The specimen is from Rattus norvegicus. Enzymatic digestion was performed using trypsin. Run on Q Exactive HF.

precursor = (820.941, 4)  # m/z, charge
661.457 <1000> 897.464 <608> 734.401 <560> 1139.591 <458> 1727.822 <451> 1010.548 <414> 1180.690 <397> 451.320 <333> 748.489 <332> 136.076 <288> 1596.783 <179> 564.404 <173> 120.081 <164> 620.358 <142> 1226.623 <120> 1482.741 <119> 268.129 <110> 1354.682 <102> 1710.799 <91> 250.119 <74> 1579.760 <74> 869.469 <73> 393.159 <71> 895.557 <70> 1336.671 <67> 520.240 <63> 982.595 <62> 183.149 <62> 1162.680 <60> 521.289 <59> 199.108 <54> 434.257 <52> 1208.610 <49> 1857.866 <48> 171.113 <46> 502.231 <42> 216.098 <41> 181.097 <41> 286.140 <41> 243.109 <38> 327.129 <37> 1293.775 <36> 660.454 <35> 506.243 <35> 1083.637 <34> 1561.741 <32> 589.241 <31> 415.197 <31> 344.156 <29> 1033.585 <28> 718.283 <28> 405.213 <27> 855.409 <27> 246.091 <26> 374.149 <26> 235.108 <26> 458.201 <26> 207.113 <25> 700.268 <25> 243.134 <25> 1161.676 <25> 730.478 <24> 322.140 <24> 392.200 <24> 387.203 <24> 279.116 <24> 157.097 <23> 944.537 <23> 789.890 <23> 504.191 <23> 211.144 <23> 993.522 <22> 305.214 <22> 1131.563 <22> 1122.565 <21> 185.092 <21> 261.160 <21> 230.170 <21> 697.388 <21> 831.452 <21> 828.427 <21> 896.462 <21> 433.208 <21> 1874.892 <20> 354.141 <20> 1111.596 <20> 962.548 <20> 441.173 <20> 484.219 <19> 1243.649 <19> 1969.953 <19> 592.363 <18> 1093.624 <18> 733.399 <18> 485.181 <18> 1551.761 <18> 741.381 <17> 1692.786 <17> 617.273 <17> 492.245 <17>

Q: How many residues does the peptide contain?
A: Its length is 23 residues.

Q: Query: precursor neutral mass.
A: Neutral mass = 4 × (m/z − 1.00728) = 3279.735 Da.

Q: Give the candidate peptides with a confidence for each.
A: [+304.2071]-ESVNYLESQQNMFLIPTSFSPLK[+304.2071]
Posterior probability: 99%
Next best: none in contention

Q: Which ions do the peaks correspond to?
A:
- imm. F, 120.08
- imm. Y, 136.08
- internal SP-CO, 157.10
- internal PT-CO, 171.11
- internal PT-H2O, 181.10
- internal IP-CO, 183.15
- internal SP, 185.09
- internal PT, 199.11
- internal SF-CO, 207.11
- internal IP, 211.14
- internal SQ, 216.10
- internal SF, 235.11
- internal QN, 243.11
- internal LE, 243.13
- internal NM, 246.09
- internal FL, 261.16
- internal PTS-H2O, 268.13
- internal MF, 279.12
- internal PTS, 286.14
- whole tag, 305.21
- internal SFS, 322.14
- internal SQQ, 344.16
- internal QNM, 374.15
- internal MFL, 392.20
- internal NMF, 393.16
- internal PTSF, 433.21
- b1, 434.26
- y1, 451.32
- internal SQQN, 458.20
- internal NMFL, 506.24
- internal NYLE, 520.24
- b2, 521.29
- y2, 564.40
- a3, 592.36
- b3, 620.36
- y3, 661.46
- y4-H2O, 730.48
- b4, 734.40
- y4, 748.49
- a5, 869.47
- y5, 895.56
- b5, 897.46
- y6, 982.60
- b6-NH3, 993.52
- b6, 1010.55
- y7, 1083.64
- a7, 1111.60
- b7-NH3, 1122.57
- b7, 1139.59
- y8-H2O, 1162.68
- y8, 1180.69
- b8-H2O, 1208.61
- b8, 1226.62
- y9, 1293.78
- b9-H2O, 1336.67
- b9, 1354.68
- b10, 1482.74
- b11-NH3, 1579.76
- b11, 1596.78
- b12-NH3, 1710.80
- b12, 1727.82
- b13-NH3, 1857.87
- b13, 1874.89
- b14-H2O, 1969.95

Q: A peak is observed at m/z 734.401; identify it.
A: Ion b4 is the peak at m/z 734.401: the first 4 residues (ESVN), charge 1+.

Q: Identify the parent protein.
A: Nipsnap homolog 3A (C. elegans) (Nipsnap3b, A0A8I6G695), residues 254 to 276; number of other genes with the same peptide: 1.

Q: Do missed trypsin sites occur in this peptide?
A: None present.